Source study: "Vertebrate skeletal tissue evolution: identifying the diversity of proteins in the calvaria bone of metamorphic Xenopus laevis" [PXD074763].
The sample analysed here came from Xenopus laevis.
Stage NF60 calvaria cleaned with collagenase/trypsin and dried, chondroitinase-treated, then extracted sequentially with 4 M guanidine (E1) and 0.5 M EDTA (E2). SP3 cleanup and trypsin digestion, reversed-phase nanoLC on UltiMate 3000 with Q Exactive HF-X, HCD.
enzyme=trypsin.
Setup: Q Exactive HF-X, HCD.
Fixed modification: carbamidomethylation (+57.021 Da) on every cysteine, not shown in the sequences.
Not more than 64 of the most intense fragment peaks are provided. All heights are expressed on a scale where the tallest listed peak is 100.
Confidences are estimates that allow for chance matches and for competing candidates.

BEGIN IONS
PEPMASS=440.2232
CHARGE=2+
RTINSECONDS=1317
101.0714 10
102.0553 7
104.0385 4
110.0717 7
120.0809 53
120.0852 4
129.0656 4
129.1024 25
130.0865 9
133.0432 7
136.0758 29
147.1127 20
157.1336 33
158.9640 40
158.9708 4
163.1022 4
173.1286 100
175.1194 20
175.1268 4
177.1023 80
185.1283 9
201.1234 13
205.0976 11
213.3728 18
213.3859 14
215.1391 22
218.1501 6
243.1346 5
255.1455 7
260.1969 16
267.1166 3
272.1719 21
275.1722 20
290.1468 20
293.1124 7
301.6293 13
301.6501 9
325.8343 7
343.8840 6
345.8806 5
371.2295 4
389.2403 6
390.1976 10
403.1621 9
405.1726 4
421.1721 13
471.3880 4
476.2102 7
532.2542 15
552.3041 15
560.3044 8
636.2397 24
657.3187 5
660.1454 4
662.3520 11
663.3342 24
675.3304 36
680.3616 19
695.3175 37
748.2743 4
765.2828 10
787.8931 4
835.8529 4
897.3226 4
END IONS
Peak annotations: y1 at 175.12; y2 at 272.17; y4 at 532.25; y5 at 695.32; b2 at 185.13; y2-NH3 at 255.15; a2 at 157.13; imm(E) at 102.06; imm(Y) at 136.08
Ranking: {"ALYMEPR": "85%"}
Formula: C39H62N10O11S | Precursor mass error: -0.2 ppm | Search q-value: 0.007 | Residues the ladder does not order: A1-L2, M4-E5